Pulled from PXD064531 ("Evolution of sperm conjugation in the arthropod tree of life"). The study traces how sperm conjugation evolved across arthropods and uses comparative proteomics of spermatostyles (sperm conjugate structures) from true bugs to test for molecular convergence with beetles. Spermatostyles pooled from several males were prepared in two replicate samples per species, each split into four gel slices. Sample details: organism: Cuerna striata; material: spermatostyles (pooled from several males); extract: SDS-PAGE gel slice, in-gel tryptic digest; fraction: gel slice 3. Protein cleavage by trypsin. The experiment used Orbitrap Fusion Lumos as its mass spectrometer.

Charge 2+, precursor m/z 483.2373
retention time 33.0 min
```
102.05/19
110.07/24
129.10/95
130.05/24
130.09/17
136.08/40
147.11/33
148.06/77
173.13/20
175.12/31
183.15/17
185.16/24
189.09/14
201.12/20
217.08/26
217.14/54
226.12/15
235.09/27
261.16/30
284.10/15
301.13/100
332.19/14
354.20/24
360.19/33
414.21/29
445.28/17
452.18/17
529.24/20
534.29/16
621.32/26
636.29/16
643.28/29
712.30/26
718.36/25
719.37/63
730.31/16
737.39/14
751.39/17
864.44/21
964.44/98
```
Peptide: ENGGYLANK, probable
Modified residues: none | Calculated mass: 964.4614 Da | Precursor mass error: -1.4 ppm | Intensity explained: 21% | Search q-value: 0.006 | Neutral mass: 964.460 Da
Interpreted peaks:
- 147.11: y1 +K
- 261.16: y2 +N
- 332.19: y3 +A
- 445.28: y4 +L
- 129.10: y1-H2O
- 130.09: y1-NH3
- 102.05: a1
- 136.08: Imm-Y
Probable co-eluting peptide: YHIDNSSE (2+, m/z 482.70): y1 148.06, y2 235.09, b2 301.13, b3 414.21, b4 529.24, b5 643.28, b6 730.31